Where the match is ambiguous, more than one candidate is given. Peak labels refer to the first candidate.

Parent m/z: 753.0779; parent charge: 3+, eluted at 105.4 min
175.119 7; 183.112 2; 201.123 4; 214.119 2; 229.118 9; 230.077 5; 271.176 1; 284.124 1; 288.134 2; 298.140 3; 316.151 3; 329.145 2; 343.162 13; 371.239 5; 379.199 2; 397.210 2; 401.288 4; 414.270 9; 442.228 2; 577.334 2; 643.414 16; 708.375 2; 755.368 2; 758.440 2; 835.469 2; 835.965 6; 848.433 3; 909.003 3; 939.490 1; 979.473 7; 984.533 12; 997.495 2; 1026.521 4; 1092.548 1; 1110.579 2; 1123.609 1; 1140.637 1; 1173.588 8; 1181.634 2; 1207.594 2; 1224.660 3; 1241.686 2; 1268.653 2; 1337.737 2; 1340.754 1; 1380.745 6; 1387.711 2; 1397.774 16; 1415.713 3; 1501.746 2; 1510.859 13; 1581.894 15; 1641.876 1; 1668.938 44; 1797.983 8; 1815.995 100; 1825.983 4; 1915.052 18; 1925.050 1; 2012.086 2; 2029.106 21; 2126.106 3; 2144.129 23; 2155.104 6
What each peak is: 175.119 y1 +R | 401.288 y3 +LL | 643.414 y5 +IE | 758.440 y6 +D | 984.533 y8 +PE | 1140.637 y9 +R | 1241.686 y10 +T | 1340.754 y11 +V | 1397.774 y12 +G | 1510.859 y13 +L | 1581.894 y14 +A | 1668.938 y15 +S | 1815.995 y16 +F | 1915.052 y17 +V | 2029.106 y18 +N | 2144.129 y19 +D | 229.118 b2 +ID | 343.162 b3 +N | 442.228 b4 +V | 271.176 y2-NH3 | 1123.609 y9-NH3 | 1224.660 y10-NH3 | 1380.745 y12-NH3 | 1797.983 y16-H2O | 2012.086 y18-NH3 | 2126.106 y19-H2O | 201.123 a2 | 214.119 int NV | 230.077 int DN | 329.145 int DNV
Shortlist: {"IDNVFSALGVTRPEDIELLR": 0.99}
PTMs: none
Theoretical neutral mass: 2256.2114 Da
Mass error: +0.2 ppm
Bond coverage: 16 of 19
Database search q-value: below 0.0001
Order taken from the database: P13-E14, I16-E17

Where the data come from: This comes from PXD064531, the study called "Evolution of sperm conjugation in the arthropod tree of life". Sample details: organism: Cuerna striata; material: spermatostyles (pooled from several males); extract: SDS-PAGE gel slice, in-gel tryptic digest; fraction: gel slice 2. The digesting enzyme was trypsin. The instrument used was Orbitrap Fusion Lumos.